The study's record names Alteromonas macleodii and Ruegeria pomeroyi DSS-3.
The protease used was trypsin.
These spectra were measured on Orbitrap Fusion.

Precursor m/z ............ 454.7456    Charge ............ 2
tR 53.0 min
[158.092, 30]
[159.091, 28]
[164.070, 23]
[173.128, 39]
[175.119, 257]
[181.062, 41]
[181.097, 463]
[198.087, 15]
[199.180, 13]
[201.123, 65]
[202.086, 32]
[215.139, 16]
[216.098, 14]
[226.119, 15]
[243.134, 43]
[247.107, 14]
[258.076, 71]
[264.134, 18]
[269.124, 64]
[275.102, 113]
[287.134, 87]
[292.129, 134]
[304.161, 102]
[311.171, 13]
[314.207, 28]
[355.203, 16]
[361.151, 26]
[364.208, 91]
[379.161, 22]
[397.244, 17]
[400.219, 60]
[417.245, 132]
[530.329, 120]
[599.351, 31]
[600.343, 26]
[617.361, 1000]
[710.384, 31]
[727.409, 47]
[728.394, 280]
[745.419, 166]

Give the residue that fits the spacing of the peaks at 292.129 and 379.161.
For a gap of 87.032, the match is serine (S), with residue mass 87.032.

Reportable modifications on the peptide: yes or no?
None.

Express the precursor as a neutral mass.
907.477 Da, from (m/z − 1.00728) × 2.

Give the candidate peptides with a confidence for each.
#1 YQSLIER - almost certain, 99%

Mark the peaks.
y_5 617.361
y_6-NH3 728.394
y_1 175.119
y_6 745.419
b_2 292.129
y_3 417.245
y_4 530.329
b_2-NH3 275.102
y_2 304.161
y_6-H2O^2+ 364.208
y_2-NH3 287.134
internal-SL 201.123
y_3-NH3 400.219
y_6-H2O 727.409
internal-IE 243.134
internal-SL-CO 173.128
y_5-H2O 599.351
y_1-NH3 158.092
internal-SLI 314.207
b_3-H2O 361.151
b_3 379.161
a_2 264.134
internal-IE-CO 215.139
internal-QS-H2O 198.087
internal-QS 216.098

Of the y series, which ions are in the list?
y1, y2, y3, y4, y5 and y6.

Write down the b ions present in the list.
b2 and b3.

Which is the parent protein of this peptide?
Small ribosomal subunit protein uS15 (rpsO, Q5LLT1, Ruegeria pomeroyi), residues 78 to 84; number of other genes with the same peptide: 2.

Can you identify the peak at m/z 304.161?
Peak m/z 304.161 -> y_2: the last 2 residues (ER), charge 1+.